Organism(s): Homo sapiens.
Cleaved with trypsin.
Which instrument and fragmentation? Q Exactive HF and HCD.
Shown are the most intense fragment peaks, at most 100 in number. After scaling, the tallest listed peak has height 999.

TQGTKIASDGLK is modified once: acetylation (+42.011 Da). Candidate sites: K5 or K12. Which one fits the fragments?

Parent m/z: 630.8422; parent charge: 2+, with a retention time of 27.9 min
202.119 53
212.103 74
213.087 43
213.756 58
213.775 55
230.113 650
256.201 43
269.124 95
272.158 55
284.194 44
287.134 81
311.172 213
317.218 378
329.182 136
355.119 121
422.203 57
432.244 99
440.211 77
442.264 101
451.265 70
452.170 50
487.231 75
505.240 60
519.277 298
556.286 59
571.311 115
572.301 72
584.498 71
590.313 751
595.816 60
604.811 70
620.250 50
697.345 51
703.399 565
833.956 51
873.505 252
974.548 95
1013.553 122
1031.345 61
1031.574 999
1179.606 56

Modified at K5: TQGTK(ac)IASDGLK. It is K5, and not K12, that fits y3 at 317.218, y6 at 590.313 and y7 at 703.399.

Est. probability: 0.99
Peak assignments:
y10	1031.574
y6	590.313
b2	230.113
y7	703.399
y3	317.218
y5	519.277
y8	873.505
int(GTK(ac)-H2O)	311.172
int(GTK(ac))	329.182
y10-H2O	1013.553
y11-H2O^2	571.311
int(GTK(ac)I)	442.264
y4	432.244
y9	974.548
b3-H2O	269.124
b3	287.134
b2-H2O	212.103
y6-H2O	572.301
int(TK(ac))	272.158
a2	202.119
int(K(ac)I)	284.194
b2-NH3	213.087
int(K(ac)I-CO)	256.201